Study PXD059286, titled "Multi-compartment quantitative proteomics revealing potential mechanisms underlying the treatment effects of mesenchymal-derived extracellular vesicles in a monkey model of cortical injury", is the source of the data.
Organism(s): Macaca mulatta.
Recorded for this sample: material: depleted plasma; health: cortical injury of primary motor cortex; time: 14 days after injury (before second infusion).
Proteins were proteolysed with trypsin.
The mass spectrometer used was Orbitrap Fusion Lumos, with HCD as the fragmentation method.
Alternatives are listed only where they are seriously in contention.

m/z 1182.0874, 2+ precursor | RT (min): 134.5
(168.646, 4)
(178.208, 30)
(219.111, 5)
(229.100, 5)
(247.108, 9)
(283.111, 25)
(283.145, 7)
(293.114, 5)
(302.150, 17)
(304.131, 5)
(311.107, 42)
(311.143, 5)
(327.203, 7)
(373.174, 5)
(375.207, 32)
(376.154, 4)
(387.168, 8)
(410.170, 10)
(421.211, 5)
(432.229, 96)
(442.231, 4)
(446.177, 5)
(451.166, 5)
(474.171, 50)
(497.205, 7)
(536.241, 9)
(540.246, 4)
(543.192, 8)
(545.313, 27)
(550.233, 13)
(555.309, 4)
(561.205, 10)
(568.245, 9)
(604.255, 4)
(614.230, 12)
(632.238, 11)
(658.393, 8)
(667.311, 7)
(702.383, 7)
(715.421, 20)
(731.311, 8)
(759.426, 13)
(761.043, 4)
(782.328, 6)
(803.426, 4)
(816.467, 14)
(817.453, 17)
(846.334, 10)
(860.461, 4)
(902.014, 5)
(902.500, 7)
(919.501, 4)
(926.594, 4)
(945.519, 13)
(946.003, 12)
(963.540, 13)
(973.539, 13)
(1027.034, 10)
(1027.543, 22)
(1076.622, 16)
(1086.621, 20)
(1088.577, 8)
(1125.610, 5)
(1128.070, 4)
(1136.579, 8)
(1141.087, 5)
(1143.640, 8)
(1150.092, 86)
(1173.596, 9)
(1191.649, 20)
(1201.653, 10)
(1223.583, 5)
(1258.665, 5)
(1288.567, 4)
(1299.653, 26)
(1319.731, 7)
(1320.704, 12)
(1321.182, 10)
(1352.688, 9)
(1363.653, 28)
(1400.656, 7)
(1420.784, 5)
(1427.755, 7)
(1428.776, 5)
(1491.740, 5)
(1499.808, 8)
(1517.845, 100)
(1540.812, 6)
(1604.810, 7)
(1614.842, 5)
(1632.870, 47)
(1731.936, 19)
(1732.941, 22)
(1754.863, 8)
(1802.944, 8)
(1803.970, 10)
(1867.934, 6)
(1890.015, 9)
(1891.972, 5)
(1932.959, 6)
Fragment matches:
y3	375.207
y4	432.229
y5	545.313
y6	658.393
y7	715.421
y8	816.467
y9	963.540
y10	1076.622
y11	1191.649
y12	1319.731
y13	1420.784
y14	1517.845
y14²⁺	759.426
y15	1632.870
y16	1731.936
y18	1890.015
y18²⁺	945.519
y19²⁺	1027.034
b2	311.107
b3	474.171
b4	561.205
b5	632.238
b6	731.311
b7	846.334
b12	1400.656
y13-NH3²⁺	702.383
y15-H2O	1614.842
b2-CH4SO	247.108
b3-CH4SO	410.170
b4-CH4SO	497.205
b4-H2O	543.192
b5-CH4SO	568.245
b5-H2O	614.230
b6-CH4SO	667.311
b16-CH4SO	1754.863
a2	283.111
a3	446.177
prec-CH4SO²⁺	1150.092
int PM	229.100
int PTK	327.203
int SAVD	373.174
int YSAV	421.211
int DPTK	442.231
y19²⁺+i	1027.543
y16+i	1732.941
Leading candidate: M[+15.9949]YYSAVDPTKDIFTGLIGPMK, probability 0.99
Formula: C108H167N23O32S2
Calculated monoisotopic mass: 2362.1589 Da
Error: +0.6 ppm
Explained intensity: 66%
Bond coverage: 17 of 20
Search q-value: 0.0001
Observed mass: 2362.160 Da
Stretches of unproven order: M1-Y2, P19-K21